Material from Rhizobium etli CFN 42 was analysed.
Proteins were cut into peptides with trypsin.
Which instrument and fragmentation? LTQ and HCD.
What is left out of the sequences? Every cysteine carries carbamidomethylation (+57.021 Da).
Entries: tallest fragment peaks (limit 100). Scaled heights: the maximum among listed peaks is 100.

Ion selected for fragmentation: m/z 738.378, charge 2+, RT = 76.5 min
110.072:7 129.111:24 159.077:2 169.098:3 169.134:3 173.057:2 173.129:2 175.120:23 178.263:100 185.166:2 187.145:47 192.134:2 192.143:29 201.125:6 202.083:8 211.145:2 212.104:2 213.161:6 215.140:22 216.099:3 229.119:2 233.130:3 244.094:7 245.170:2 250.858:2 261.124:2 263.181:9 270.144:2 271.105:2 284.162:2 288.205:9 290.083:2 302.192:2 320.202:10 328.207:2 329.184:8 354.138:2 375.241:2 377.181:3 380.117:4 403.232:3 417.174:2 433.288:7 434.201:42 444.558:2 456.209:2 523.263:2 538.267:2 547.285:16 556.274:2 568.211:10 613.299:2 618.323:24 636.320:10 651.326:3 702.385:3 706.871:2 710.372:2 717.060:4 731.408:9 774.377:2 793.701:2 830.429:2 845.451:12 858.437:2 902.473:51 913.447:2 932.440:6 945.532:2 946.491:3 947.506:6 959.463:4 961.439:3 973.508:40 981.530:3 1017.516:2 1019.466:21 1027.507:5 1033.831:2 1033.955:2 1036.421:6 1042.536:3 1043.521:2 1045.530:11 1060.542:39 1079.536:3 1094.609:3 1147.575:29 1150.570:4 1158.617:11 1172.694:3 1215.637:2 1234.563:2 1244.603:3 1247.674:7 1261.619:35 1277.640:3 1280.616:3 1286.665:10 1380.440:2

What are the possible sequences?
TLNSSAGNLAIGSDR
Chance of being right: 0.99

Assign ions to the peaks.
175.12 y1
377.18 y3
434.20 y4
547.29 y5
618.32 y6
731.41 y7
845.45 y8
902.47 y9
973.51 y10
1060.54 y11
1147.58 y12
1261.62 y13
215.14 b2
329.18 b3
858.44 b9
417.17 y4-NH3
1043.52 y11-NH3
1244.60 y13-NH3
556.27 b6-H2O
613.30 b7-H2O
187.15 a2
159.08 int. SA
202.08 int. NS
216.10 int. SAG

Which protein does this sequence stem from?
Hypothetical conserved protein (RHE_PA00136, Q2K2M2), residues 52 to 66.